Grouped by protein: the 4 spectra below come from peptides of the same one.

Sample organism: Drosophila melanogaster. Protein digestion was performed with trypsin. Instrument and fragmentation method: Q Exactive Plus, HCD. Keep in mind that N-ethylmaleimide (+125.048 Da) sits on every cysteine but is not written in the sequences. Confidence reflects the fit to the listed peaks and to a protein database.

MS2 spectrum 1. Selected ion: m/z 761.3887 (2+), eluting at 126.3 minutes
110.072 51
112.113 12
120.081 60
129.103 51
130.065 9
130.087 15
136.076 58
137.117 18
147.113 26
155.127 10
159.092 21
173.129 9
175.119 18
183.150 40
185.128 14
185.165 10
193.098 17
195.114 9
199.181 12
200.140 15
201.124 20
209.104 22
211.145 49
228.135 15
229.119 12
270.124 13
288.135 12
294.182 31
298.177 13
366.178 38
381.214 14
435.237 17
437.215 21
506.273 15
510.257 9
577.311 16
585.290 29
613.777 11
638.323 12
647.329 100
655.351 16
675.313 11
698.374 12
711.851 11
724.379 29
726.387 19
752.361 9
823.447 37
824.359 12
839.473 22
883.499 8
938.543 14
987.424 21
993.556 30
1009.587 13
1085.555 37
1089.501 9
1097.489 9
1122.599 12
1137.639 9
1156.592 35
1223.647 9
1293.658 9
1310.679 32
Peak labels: {"110.072": "imm(H)", "120.081": "imm(F)", "129.103": "y1-18", "130.087": "y1-17", "147.113": "y1", "201.124": "a2", "229.119": "b2", "294.182": "y2", "366.178": "b3", "437.215": "b4", "638.323": "y11-18^2+", "647.329": "y11^2+", "711.851": "y12^2+", "752.361": "b7", "883.499": "y7", "1085.555": "y9", "1097.489": "b10-18", "1156.592": "y10", "1293.658": "y11"}
Peptide call: VEHASDIFESIFK [very strong]

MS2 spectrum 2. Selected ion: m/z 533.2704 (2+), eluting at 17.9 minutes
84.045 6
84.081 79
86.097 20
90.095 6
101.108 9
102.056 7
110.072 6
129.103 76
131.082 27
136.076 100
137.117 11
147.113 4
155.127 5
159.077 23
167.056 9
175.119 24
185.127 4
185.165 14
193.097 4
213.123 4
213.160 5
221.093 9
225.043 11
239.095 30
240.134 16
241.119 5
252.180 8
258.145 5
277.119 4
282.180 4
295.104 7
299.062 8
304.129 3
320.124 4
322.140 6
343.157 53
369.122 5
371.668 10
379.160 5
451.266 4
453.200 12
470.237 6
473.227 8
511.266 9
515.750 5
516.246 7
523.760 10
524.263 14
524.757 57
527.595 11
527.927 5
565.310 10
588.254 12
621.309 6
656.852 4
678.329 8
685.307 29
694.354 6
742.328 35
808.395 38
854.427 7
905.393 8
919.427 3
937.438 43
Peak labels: {"84.045": "imm(E-18)", "84.081": "imm(K-17)", "86.097": "imm(L/I)", "101.108": "a1", "102.056": "imm(E)", "136.076": "imm(Y)", "175.119": "y1", "240.134": "b2-18", "241.119": "b2-17", "258.145": "b2", "451.266": "y3", "524.263": "precursor-18^2+", "524.757": "precursor-17^2+", "565.310": "y4", "694.354": "y5", "808.395": "y6", "919.427": "y7-18", "937.438": "y7"}
Peptide call: KENENYLR [very strong]

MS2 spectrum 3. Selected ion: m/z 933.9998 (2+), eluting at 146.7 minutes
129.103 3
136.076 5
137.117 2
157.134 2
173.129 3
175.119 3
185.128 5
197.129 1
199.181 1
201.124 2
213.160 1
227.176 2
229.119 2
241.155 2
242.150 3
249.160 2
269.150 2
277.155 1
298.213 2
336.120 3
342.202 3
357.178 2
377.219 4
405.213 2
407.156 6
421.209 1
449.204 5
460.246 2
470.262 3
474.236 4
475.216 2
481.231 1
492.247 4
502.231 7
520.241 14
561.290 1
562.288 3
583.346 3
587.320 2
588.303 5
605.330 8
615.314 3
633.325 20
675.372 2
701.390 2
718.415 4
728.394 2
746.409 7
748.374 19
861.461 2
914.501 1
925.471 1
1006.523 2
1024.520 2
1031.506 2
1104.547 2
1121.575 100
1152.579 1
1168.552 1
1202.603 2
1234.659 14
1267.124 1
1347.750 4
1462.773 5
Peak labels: {"136.076": "imm(Y)", "157.134": "a2", "175.119": "y1", "185.128": "b2", "199.181": "II-28 internal", "201.124": "DI-28 internal", "227.176": "II internal", "229.119": "DI internal", "242.150": "b3", "249.160": "YI-28 internal", "277.155": "YI internal", "336.120": "GYD internal", "342.202": "DII internal", "377.219": "a4", "405.213": "b4", "407.156": "AGYD internal", "449.204": "GYDI internal", "492.247": "a5", "502.231": "b5-18", "520.241": "b5", "561.290": "y9^2+", "605.330": "a6", "615.314": "b6-18", "633.325": "b6", "718.415": "a7", "728.394": "b7-18", "746.409": "b7", "748.374": "y6", "861.461": "y7", "925.471": "precursor-17^2+", "1006.523": "b9", "1024.520": "y8", "1104.547": "y9-17", "1121.575": "y9", "1234.659": "y10", "1347.750": "y11", "1462.773": "y12"}
Peptide call: LAGYDIIPYIPNSFQR [strong]

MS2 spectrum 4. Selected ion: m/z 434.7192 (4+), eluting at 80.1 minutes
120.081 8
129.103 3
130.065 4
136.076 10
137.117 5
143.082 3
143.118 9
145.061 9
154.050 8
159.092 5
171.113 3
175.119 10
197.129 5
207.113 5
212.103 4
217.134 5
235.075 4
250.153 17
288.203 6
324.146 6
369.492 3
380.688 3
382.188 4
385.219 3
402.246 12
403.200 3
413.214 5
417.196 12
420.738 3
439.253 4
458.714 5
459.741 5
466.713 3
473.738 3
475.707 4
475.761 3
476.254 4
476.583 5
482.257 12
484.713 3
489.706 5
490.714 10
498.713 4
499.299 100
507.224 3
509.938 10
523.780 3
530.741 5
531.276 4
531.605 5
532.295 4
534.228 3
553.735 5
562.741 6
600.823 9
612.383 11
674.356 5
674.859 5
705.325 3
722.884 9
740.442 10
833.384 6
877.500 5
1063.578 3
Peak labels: {"120.081": "imm(F)", "145.061": "b2", "159.092": "imm(W)", "175.119": "y1", "212.103": "PN internal", "235.075": "SM[Oxidation] internal", "250.153": "y4^2+", "288.203": "y2", "324.146": "HW internal", "382.188": "PFH internal", "385.219": "y3-17", "402.246": "y3", "439.253": "y7^2+", "482.257": "y11^3+", "489.706": "b8-18^2+", "498.713": "b8^2+", "499.299": "y4", "523.780": "y8-17^2+", "532.295": "y8^2+", "553.735": "b9-18^2+", "562.741": "b9^2+", "600.823": "y9^2+", "612.383": "y5", "674.356": "y10^2+", "674.859": "y10^2+ isotope", "705.325": "PFHWH internal", "722.884": "y11^2+", "740.442": "y6", "833.384": "PFHWHQ internal", "877.500": "y7", "1063.578": "y8"}
Peptide call: GSM[Oxidation]PFHWHQLPNLR [very strong]

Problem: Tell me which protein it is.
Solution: Phosphatidylinositol-3-phosphatase SAC1 (Sac1, Q9W0I6).

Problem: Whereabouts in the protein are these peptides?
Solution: LAGYDIIPYIPNSFQR (96-111), KENENYLR (112-119), GSMPFHWHQLPNLR (257-270), VEHASDIFESIFK (423-435).

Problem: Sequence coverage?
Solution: Of 592 residues, they cover 51 (9%).